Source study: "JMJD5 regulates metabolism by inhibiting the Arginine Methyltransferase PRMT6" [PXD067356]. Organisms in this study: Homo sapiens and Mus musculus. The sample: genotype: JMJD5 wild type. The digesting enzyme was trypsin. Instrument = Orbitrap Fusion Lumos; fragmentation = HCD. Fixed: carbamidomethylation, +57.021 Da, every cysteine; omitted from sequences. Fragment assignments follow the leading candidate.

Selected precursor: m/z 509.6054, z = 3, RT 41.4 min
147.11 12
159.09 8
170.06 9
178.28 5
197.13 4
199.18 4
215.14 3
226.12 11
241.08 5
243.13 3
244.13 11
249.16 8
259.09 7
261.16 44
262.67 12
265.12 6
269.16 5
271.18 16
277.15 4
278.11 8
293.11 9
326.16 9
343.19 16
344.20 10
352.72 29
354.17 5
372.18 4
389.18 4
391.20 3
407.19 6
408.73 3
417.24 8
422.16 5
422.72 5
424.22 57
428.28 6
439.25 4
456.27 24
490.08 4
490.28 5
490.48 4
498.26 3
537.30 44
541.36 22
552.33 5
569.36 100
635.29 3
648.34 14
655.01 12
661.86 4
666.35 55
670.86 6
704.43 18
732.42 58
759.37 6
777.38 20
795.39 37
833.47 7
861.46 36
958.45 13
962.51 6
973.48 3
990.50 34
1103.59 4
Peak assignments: 147.11 y1 +K | 261.16 y2 +N | 424.22 y3 +Y | 537.30 y4 +L | 269.16 y4++ | 666.35 y5 +E | 795.39 y6 +E | 958.45 y7 +Y | 670.86 y10++ +RLL | 343.19 b2 +WR | 456.27 b3 +L | 569.36 b4 +L | 732.42 b5 +Y | 861.46 b6 +E | 990.50 b7 +E | 1103.59 b8 +L | 244.13 y2-NH3 | 407.19 y3-NH3 | 648.34 y5-H2O | 777.38 y6-H2O | 661.86 y10-H2O++ | 326.16 b2-NH3 | 439.25 b3-NH3 | 552.33 b4-NH3 | 422.72 b6-NH3++ | 973.48 b7-NH3 | 428.28 a3 | 541.36 a4 | 704.43 a5 | 833.47 a6 | 962.51 a7 | 215.14 int(EL-CO) | 241.08 int(EE-H2O) | 243.13 int(EL) | 249.16 int(LY-CO) | 259.09 int(EE) | 265.12 int(YE-CO) | 277.15 int(LY) | 278.11 int(YN) | 293.11 int(YE) | 354.17 int(EEL-H2O) | 372.18 int(EEL) | 391.20 int(LYN) | 422.16 int(YEE) | 159.09 Imm-W
Top candidate: WRLLYEELYNK (very strong, 99%)
Elemental formula: C73H107N17O19
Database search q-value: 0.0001
Measured neutral mass: 1525.794 Da